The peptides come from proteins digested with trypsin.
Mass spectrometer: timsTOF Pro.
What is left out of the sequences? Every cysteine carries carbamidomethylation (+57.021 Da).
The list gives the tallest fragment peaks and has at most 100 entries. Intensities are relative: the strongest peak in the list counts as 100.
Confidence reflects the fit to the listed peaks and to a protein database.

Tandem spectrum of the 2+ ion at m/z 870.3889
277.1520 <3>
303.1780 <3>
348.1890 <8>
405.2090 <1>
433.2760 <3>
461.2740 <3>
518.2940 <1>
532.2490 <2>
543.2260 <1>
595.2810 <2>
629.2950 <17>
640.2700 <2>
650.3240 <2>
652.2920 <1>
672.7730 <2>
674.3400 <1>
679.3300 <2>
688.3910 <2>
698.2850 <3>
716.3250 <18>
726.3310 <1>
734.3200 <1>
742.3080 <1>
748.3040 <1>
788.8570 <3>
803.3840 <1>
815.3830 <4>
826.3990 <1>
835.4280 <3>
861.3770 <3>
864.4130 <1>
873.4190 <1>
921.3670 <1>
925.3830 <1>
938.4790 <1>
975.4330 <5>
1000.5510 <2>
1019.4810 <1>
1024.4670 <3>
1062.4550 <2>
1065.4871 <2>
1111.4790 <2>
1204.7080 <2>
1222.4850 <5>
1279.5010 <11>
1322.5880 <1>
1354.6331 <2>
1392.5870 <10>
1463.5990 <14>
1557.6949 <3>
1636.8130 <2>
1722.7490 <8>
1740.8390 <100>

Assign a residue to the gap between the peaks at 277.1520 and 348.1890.
That is a gap of 71.0370, so it matches alanine (A) (residue mass 71.0371).

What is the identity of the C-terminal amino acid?
Arginine, R.

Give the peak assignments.
b2 = 277.1520; y2 = 303.1780; b3 = 348.1890; a4 = 433.2760; b4 = 461.2740; b5 = 518.2940; y4 = 532.2490; y5 = 629.2950; y6 = 716.3250; y14++ = 788.8570; y7 = 815.3830; parent-H2O++ = 861.3770; b8 = 925.3830; y8 = 975.4330; y9 = 1062.4550; b10 = 1111.4790; y10 = 1222.4850; y11 = 1279.5010; b12 = 1322.5880; y12 = 1392.5870

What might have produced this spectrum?
YLAIGCSCVSPNDQR - 99%

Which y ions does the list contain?
y2, y4, y5, y6, y7, y8, y9, y10, y11, y12 and y14.

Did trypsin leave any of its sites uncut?
Zero missed sites.

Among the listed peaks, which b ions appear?
b2, b3, b4, b5, b8, b10 and b12.